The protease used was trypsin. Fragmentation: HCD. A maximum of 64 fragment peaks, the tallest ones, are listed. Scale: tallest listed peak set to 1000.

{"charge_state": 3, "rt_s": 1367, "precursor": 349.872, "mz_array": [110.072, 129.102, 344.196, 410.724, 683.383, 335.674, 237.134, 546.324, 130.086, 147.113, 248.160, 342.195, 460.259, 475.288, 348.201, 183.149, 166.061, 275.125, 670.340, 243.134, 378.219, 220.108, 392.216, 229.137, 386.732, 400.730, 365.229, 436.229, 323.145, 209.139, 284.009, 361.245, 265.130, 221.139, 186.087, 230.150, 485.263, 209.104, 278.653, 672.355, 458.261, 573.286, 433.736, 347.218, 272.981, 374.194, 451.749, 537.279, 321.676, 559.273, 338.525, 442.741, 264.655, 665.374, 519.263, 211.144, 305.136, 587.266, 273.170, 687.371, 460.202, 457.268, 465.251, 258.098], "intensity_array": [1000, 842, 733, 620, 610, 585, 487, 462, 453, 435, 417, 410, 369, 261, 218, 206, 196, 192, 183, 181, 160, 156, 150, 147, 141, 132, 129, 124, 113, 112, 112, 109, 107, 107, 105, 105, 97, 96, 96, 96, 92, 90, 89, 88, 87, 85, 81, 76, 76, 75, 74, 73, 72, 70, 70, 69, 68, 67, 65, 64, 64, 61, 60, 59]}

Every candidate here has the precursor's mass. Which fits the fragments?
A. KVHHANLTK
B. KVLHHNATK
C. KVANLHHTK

A, peptide KVHHANLTK. Matched fragment ions of the b and y series: 12 for A, 5 for B and 5 for C.

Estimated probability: 99%
Marked peaks: 110.072 [immonium H] | 129.102 [y1-H2O] | 130.086 [y1-NH3] | 147.113 [y1] | 186.087 [internal AN] | 209.104 [internal HA] | 209.139 [internal VH-CO] | 211.144 [b2-NH3] | 230.150 [y2-H2O] | 237.134 [internal VH] | 243.134 [b4-NH3++] | 248.160 [y2] | 275.125 [internal HH] | 278.653 [b5-NH3++] | 323.145 [internal HAN] | 335.674 [b6-NH3++] | 342.195 [y6++] | 344.196 [precursor-NH3+++] | 347.218 [b3-H2O] | 348.201 [b3-NH3] | 361.245 [y3] | 365.229 [b3] | 374.194 [internal VHH] | 392.216 [b7-NH3++] | 400.730 [b7++] | 410.724 [y7++] | 436.229 [internal HANL] | 442.741 [b8-NH3++] | 451.749 [y8-NH3++] | 458.261 [y4-NH3] | 460.202 [internal HHAN] | 460.259 [y8++] | 475.288 [y4] | 485.263 [b4-NH3] | 546.324 [y5] | 665.374 [y6-H2O] | 670.340 [b6-NH3] | 683.383 [y6] | 687.371 [b6]